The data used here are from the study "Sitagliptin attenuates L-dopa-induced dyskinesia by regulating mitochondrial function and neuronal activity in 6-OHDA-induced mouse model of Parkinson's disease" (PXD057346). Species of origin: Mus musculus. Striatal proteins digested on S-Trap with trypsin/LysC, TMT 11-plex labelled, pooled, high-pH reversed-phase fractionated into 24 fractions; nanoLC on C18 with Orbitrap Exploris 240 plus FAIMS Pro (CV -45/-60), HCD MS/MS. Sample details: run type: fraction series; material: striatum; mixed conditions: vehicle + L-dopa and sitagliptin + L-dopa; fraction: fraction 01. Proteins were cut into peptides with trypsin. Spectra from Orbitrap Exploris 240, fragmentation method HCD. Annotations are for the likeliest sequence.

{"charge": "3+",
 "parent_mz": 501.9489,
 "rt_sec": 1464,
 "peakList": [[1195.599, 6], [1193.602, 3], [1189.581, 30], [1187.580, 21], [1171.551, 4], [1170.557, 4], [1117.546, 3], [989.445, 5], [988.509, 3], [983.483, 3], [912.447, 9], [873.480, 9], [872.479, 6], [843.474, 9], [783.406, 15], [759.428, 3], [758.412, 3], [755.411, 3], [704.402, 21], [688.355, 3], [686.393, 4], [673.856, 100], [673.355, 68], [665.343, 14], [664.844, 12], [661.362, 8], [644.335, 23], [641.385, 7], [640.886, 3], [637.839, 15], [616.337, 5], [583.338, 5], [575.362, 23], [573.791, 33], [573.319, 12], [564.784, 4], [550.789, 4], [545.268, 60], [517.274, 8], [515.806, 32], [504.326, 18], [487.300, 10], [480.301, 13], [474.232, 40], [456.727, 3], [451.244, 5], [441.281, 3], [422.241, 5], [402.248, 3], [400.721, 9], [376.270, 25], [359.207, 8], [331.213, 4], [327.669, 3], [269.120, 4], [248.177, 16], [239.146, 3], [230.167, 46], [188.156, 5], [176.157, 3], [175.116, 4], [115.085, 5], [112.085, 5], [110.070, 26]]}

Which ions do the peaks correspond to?
y1 +K(tmt) (376.270), y2 +Q (504.326), y3 +A (575.362), y4 +E (704.402), y7(2+) +AVR (515.806), y8(2+) +D (573.319), b1 +(tmt)-E (359.207), b2 +D (474.232), b3 +A (545.268), b4 +V (644.335), b5(2+) +R (400.721), b8(2+) +EAQ (564.784), y2-17 (487.300), y4-18 (686.393), y5-17 (843.474), y5-17(2+) (422.241), b5-17 (783.406), b6-17 (912.447), b6-17(2+) (456.727), b7-17 (983.483), a1 (331.213), a3 (517.274), a4 (616.337), immonium R-17 (112.085), intact tag (230.167)

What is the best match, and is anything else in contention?
(tmt)-EDAVREAQK(tmt)
Posterior probability: 0.99

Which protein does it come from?
Vigilin (Hdlbp, Q8VDJ3), residues 780 to 788.

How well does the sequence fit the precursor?
With a calculated m/z of 501.9559, the error comes to -13.9 ppm.

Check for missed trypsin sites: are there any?
Missed after R5; count 1.

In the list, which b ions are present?
b1, b2, b3, b4, b5 and b8.